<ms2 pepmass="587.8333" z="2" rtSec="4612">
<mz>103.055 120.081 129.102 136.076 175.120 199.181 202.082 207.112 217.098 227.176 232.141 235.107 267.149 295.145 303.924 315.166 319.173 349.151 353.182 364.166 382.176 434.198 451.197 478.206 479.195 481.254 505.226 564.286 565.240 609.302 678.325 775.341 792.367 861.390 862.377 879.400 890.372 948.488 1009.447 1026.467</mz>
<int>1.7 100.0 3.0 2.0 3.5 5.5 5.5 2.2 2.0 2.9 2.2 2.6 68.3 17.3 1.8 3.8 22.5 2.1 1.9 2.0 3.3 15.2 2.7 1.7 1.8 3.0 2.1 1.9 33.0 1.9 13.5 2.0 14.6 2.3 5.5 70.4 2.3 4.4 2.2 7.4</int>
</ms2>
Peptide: ILELETSLEK (low)
Observed mass: 1173.652 Da
Matched peaks:
a2	199.181
y8	948.488
y1-H2O	129.102
b2	227.176
Probable second peptide in the scan: FFSNLMDSGR, 2+, precursor 587.27. Ions: y1 175.120, y2 232.141, b2 295.145, y3 319.173, b3 382.176, y4 434.198, y5 565.240, b5 609.302, y6 678.325, y7 792.367, y8 879.400, y9 1026.467

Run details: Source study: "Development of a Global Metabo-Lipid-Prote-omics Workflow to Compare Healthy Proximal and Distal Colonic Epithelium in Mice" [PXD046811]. Organism of origin: Mus musculus. Recorded for this sample: genotype: wild type; health: healthy. The digestion used trypsin. Fragmentation: HCD; instrument: Q Exactive HF-X.